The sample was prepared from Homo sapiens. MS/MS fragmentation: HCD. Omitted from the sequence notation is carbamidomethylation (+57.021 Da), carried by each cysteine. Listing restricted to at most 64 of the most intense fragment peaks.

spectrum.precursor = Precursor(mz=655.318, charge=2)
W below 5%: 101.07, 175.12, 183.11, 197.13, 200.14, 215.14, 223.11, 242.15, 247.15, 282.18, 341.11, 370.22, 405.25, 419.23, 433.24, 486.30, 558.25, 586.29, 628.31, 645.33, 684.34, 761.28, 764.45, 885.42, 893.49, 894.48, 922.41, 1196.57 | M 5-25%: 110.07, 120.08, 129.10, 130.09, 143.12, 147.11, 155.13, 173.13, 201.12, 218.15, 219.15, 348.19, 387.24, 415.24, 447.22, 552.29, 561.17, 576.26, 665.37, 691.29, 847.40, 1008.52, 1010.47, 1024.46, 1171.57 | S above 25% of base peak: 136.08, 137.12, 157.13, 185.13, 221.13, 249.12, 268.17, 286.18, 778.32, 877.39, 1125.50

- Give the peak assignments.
  120.08 imm(F); 129.10 y1-H2O; 130.09 y1-NH3; 147.11 y1; 157.13 a2; 185.13 b2; 197.13 IT-H2O internal; 200.14 y2-H2O; 201.12 y2-NH3; 215.14 IT internal; 218.15 y2; 219.15 FV-CO internal; 221.13 TF-CO internal; 247.15 FV internal; 249.12 TF internal; 268.17 b3-H2O; 286.18 b3; 348.19 TFV internal; 405.25 a4; 415.24 b4-H2O; 433.24 b4; 447.22 y4; 558.25 y5-H2O; 576.26 y5; 691.29 y6; 778.32 y7; 877.39 y8; 1024.46 y9; 1125.50 y10

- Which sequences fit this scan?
  AITFVSDENDAK 99%

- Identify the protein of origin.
  ATP-dependent RNA helicase DDX39A (DDX39A, O00148), residues 386 to 397 (shared; other genes: 1).

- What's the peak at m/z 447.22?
  m/z 447.22 is identified as y4, representing the last 4 residues (NDAK), charge 1+.

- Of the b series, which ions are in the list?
  b2, b3 and b4.